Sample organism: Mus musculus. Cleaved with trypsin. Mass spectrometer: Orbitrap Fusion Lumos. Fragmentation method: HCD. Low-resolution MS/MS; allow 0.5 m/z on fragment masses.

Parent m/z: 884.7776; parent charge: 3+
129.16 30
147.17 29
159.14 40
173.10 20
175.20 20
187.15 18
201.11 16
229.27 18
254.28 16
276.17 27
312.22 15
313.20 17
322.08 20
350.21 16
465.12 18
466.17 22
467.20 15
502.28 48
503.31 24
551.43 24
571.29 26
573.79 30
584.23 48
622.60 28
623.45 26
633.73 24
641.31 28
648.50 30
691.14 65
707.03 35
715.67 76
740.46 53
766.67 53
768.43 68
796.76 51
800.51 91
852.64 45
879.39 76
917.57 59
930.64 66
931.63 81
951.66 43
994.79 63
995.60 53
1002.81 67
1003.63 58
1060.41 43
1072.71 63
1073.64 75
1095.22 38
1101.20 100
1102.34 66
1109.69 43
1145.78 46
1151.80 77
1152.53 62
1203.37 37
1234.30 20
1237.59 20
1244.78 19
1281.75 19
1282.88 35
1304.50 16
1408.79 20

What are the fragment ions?
- y1, 175.20
- y2, 276.17
- y4, 502.28
- y7, 800.51
- y8, 931.63
- y10, 1145.78
- y11, 1244.78
- y17++, 930.64
- y21++, 1152.53
- b2, 350.21
- b3, 465.12
- b9, 1109.69
- b11++, 648.50
- b12, 1408.79
- a2, 322.08
- W immonium, 159.14

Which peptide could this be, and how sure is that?
WYDAKEANMEGIVTIMGLKPETR (near certain, 99%)

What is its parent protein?
Neural cell adhesion molecule 1 (Ncam1, P13595), residues 550 to 572.

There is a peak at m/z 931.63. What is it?
m/z 931.63 represents y8, namely the last 8 residues (MGLKPETR), charge 1+.

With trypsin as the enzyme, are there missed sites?
n = 1; after K5.

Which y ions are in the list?
y1, y2, y4, y7, y8, y10, y11, y17 and y21.